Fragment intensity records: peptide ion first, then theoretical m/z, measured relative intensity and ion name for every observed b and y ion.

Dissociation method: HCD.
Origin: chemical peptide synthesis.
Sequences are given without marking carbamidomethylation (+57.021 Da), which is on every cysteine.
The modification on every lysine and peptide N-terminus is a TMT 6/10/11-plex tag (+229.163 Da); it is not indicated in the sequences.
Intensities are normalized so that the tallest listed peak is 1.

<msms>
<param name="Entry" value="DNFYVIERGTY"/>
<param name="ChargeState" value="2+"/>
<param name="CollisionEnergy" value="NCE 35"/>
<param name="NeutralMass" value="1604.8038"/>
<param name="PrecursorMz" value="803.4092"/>
<mz>182.081 283.129 340.150 345.197 459.240 496.251 606.308 625.294 633.838 662.348 712.872 738.378 769.372 837.446 868.440 981.524 1000.510 1110.567 1147.578 1261.621</mz>
<abundance>0.270 0.160 0.040 1.000 0.470 0.490 0.600 0.130 0.360 0.070 0.090 0.150 0.800 0.170 0.730 0.210 0.140 0.140 0.090 0.270</abundance>
<ann>"y_1" "y_2" "y_3" "b_1" "b_2" "y_4" "b_3" "y_5" "b_8++" "b_9++" "b_10++" "y_6" "b_4" "y_7" "b_5" "b_6" "y_8" "b_7" "y_9" "y_10"</ann>
</msms>

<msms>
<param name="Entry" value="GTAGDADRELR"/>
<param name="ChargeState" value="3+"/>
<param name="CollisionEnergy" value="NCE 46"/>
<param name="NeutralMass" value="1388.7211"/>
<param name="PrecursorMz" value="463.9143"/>
<mz>175.119 287.177 288.203 344.690 380.209 388.239 417.246 459.276 466.233 487.249 501.752 516.298 573.347 631.325 702.362 817.389</mz>
<abundance>1.000 0.220 0.490 0.030 0.230 0.390 0.250 0.200 0.020 0.060 0.020 0.290 0.020 0.430 0.040 0.070</abundance>
<ann>"y_1" "y_4++" "y_2" "y_5++" "y_6++" "b_2" "y_3" "b_3" "y_8++" "b_8++" "y_9++" "b_4" "y_4" "b_5" "b_6" "b_7"</ann>
</msms>

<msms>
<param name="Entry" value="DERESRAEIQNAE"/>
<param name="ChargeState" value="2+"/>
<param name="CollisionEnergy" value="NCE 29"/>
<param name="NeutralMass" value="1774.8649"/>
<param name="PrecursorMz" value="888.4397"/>
<mz>345.197 474.240 537.281 601.802 630.341 651.823 658.344 716.345 722.373 759.383 779.395 814.913 1002.517 1017.496 1146.539 1431.682</mz>
<abundance>0.100 0.030 0.020 0.070 0.020 0.090 0.020 1.000 0.040 0.050 0.050 0.090 0.020 0.070 0.020 0.040</abundance>
<ann>"b_1" "b_2" "b_7++" "b_8++" "b_3" "y_11++" "b_9++" "y_12++" "b_10++" "b_4" "b_11++" "b_12++" "b_6" "y_9" "y_10" "y_12"</ann>
</msms>

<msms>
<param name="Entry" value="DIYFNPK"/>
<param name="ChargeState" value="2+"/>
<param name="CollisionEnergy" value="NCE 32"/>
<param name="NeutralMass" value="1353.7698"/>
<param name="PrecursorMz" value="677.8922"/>
<mz>345.197 376.276 458.281 473.328 587.371 621.345 734.440 768.413 882.456 897.503 1010.587</mz>
<abundance>0.630 0.130 0.360 1.000 0.240 0.770 0.320 0.500 0.810 0.490 0.290</abundance>
<ann>"b_1" "y_1" "b_2" "y_2" "y_3" "b_3" "y_4" "b_4" "b_5" "y_5" "y_6"</ann>
</msms>

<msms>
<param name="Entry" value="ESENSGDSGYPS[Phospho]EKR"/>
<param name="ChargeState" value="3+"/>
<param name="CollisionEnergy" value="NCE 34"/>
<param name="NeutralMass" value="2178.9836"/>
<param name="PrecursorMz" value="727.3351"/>
<mz>175.119 266.692 331.213 359.213 446.245 463.239 532.377 544.771 573.281 575.287 616.797 689.330 776.362 833.384 948.411 1035.443 1092.464 1255.528</mz>
<abundance>0.460 0.730 0.450 0.330 0.080 0.150 0.050 0.020 0.040 0.220 0.330 0.990 0.090 0.060 1.000 0.070 0.250 0.190</abundance>
<ann>"y_1" "y_2++" "y_3++" "b_1" "b_2" "y_5++" "y_2" "y_6++" "y_7++" "b_3" "y_8++" "b_4" "b_5" "b_6" "b_7" "b_8" "b_9" "b_10"</ann>
</msms>

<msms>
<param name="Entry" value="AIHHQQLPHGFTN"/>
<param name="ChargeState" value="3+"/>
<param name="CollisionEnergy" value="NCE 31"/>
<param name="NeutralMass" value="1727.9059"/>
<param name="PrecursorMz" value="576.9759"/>
<mz>133.061 234.108 276.179 288.132 301.207 344.708 381.177 408.738 414.291 438.198 472.767 529.309 551.350 575.257 589.789 646.365 672.310 674.875 688.409 748.410 785.394 798.933 816.468 913.453 944.526 1041.511 1057.610</mz>
<abundance>0.211 0.408 0.039 0.026 0.079 0.316 0.053 0.500 0.263 0.039 0.540 0.829 1.000 0.066 0.263 0.369 0.224 0.250 0.132 0.145 0.066 0.026 0.026 0.039 0.039 0.013 0.092</abundance>
<ann>"y_1" "y_2" "b_3++" "y_5++" "b_1" "b_4++" "y_3" "b_5++" "b_2" "y_4" "b_6++" "b_7++" "b_3" "y_5" "y_10++" "b_9++" "y_6" "b_10++" "b_4" "b_11++" "y_7" "b_12++" "b_5" "y_8" "b_6" "y_9" "b_7"</ann>
</msms>

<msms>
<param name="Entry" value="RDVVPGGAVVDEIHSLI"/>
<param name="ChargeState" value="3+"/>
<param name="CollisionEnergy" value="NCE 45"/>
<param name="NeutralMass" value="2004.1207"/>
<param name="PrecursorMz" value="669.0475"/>
<mz>132.102 193.639 251.153 300.687 350.221 386.271 398.748 427.258 455.769 469.277 491.288 501.298 540.822 582.361 590.356 600.367 647.869 699.435 712.391 768.933 853.509 910.531 981.568 1080.636 1179.705 1294.732 1423.774</mz>
<abundance>0.020 0.020 0.440 0.100 0.070 0.040 0.060 0.050 0.220 0.060 0.680 0.130 0.570 0.020 0.150 0.100 1.000 0.220 0.340 0.010 0.020 0.080 0.190 0.090 0.010 0.070 0.030</abundance>
<ann>"y_1" "b_1++" "b_2++" "b_3++" "b_4++" "b_1" "b_5++" "b_6++" "b_7++" "y_4" "b_8++" "b_2" "b_9++" "y_5" "b_10++" "b_3" "b_11++" "b_4" "b_12++" "b_13++" "b_6" "b_7" "b_8" "b_9" "b_10" "b_11" "b_12"</ann>
</msms>

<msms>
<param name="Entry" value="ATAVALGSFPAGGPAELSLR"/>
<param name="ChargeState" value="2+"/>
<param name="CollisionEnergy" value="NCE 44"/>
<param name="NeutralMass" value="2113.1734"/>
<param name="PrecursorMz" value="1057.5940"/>
<mz>175.119 288.203 301.207 375.235 402.255 473.292 488.319 572.361 617.362 643.398 756.482 785.452 813.503 842.473 899.495 900.535 970.532 1047.604 1067.584 1214.653 1215.693 1301.685 1358.706 1471.790 1542.828 1641.896 1712.933 1813.981</mz>
<abundance>0.340 0.060 0.490 0.060 0.660 1.000 0.210 0.660 0.030 0.510 0.150 0.080 0.130 0.050 0.070 0.130 0.040 0.030 0.220 0.050 0.020 0.050 0.100 0.070 0.080 0.030 0.030 0.020</abundance>
<ann>"y_1" "y_2" "b_1" "y_3" "b_2" "b_3" "y_4" "b_4" "y_5" "b_5" "b_6" "y_7" "b_7" "y_8" "y_9" "b_8" "y_10" "b_9" "y_11" "y_12" "b_11" "y_13" "y_14" "y_15" "y_16" "y_17" "y_18" "y_19"</ann>
</msms>